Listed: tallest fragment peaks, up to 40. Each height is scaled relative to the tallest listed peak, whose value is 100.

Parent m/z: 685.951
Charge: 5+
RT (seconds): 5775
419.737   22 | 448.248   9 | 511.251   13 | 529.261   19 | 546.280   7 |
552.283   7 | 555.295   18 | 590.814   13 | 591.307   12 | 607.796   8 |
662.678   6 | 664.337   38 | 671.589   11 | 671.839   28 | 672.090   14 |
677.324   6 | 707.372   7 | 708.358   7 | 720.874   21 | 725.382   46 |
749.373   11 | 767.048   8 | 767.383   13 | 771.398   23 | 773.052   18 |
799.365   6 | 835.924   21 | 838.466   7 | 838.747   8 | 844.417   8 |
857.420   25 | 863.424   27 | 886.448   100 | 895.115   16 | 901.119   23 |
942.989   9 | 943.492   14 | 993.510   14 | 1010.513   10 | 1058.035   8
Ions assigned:
511.251,b5-H2O
529.261,b5
552.283,y5
591.307,y16+++
607.796,y11++
662.678,y18+++
664.337,y12++
707.372,b7-H2O
708.358,b7-NH3
720.874,y13++
725.382,b7
749.373,y20+++
771.398,y14++
773.052,y21+++
835.924,y15++
838.466,b8
844.417,y23+++
863.424,y24+++
886.448,y16++
901.119,y25+++
942.989,y17++
943.492,y17++ isotope
993.510,y18++
1010.513,b10
1058.035,y19++
Peptide: INEATPVIGDVAMETITETIITESTMIGHNPK (99%)
Modified residues: none
Calculated mass: 3424.7106 Da
Share of listed intensity explained: 70%
Bond coverage: 17 of 31
Order taken from the database: I1-T5, P6-V7, T22-I27, G28-K32

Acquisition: Taxonomy: Salmonella enterica subsp. enterica serovar Typhimurium str. LT2. Peptides were produced with trypsin as the protease. Acquired on Orbitrap Fusion Lumos with CID.